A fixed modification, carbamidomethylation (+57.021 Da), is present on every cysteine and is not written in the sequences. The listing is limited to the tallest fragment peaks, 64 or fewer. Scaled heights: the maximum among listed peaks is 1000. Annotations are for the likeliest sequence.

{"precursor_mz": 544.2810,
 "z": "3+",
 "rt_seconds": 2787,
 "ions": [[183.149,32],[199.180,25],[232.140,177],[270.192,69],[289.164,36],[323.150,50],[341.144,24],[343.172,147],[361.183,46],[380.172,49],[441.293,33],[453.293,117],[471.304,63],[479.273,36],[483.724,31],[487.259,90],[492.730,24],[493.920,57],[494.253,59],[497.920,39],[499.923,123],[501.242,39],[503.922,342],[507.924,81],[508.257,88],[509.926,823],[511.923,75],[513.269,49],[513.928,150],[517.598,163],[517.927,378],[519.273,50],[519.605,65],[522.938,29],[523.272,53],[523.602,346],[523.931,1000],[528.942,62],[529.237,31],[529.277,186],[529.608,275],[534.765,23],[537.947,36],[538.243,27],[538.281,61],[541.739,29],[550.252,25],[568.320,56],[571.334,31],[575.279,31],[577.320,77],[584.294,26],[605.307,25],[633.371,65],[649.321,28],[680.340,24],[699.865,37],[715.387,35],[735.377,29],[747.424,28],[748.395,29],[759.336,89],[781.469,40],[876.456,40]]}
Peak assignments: none
Best match: unidentified

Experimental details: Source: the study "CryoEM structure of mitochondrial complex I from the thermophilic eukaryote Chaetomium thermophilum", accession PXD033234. The sample derives from Thermochaetoides thermophila. Recorded for this sample: material: purified mitochondrial complex I. Digestion of the proteins employed trypsin. Recorded with HCD fragmentation (instrument: Orbitrap Fusion Lumos).